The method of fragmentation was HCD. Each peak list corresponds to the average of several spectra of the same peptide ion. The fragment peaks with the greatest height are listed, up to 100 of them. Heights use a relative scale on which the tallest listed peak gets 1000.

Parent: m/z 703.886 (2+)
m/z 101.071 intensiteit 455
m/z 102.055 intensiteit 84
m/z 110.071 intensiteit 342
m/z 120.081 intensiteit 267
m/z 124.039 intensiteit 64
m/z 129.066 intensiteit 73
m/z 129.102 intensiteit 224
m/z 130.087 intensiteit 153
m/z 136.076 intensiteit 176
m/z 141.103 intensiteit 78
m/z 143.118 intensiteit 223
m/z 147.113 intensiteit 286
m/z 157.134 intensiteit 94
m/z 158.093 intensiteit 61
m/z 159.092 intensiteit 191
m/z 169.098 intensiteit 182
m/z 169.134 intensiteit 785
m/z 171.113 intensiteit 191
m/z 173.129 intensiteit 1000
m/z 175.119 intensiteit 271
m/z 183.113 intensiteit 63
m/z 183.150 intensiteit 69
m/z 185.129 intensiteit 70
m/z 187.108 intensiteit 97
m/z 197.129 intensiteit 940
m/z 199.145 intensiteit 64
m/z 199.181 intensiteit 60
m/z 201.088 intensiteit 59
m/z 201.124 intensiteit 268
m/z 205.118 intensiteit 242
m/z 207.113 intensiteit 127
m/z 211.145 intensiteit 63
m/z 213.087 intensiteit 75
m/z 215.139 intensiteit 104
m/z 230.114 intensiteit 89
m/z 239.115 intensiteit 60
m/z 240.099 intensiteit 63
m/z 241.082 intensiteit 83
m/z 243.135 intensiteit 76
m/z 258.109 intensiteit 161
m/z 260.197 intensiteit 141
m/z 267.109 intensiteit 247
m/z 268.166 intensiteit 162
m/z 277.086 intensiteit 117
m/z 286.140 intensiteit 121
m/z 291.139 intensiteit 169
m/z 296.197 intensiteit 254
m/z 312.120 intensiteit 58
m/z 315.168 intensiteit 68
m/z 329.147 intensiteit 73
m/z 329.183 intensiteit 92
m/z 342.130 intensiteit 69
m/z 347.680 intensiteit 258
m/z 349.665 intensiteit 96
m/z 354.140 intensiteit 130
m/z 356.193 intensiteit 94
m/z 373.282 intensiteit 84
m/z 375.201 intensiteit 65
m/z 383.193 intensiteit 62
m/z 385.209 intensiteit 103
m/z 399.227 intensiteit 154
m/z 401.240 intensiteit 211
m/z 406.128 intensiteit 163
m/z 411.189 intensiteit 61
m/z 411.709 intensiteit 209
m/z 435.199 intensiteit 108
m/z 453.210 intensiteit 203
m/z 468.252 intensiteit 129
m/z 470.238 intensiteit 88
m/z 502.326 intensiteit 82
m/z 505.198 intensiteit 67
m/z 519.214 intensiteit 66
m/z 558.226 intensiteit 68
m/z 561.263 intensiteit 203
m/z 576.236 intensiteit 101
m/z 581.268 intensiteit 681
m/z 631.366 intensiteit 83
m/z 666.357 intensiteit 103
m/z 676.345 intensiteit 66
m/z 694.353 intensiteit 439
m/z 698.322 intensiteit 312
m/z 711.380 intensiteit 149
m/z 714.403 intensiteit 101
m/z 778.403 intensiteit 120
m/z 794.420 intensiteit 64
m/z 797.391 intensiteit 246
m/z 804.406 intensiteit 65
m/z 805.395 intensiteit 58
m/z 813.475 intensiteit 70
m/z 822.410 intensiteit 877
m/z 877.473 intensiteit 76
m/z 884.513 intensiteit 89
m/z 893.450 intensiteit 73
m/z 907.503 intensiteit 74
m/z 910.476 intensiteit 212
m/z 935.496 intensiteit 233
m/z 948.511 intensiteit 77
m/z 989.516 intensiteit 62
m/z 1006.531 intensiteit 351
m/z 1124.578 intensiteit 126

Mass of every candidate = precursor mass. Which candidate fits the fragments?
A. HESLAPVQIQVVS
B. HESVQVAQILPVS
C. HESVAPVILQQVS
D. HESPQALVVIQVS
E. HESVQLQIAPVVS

Candidate E.

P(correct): 0.99
What each peak is: 101.071 = immonium Q; 102.055 = immonium E; 110.071 = immonium H; 187.108 = y2-H2O; 205.118 = y2; 239.115 = a2; 267.109 = b2; 268.166 = APV internal; 296.197 = PVV internal; 315.168 = SVQ internal; 347.680 = b6++; 354.140 = b3; 401.240 = y4; 411.709 = b7++; 435.199 = b4-H2O; 453.210 = b4; 468.252 = b8++; 581.268 = b5; 666.357 = a6; 676.345 = b6-H2O; 694.353 = b6; 794.420 = a7; 804.406 = b7-H2O; 822.410 = b7; 907.503 = a8; 935.496 = b8; 1006.531 = b9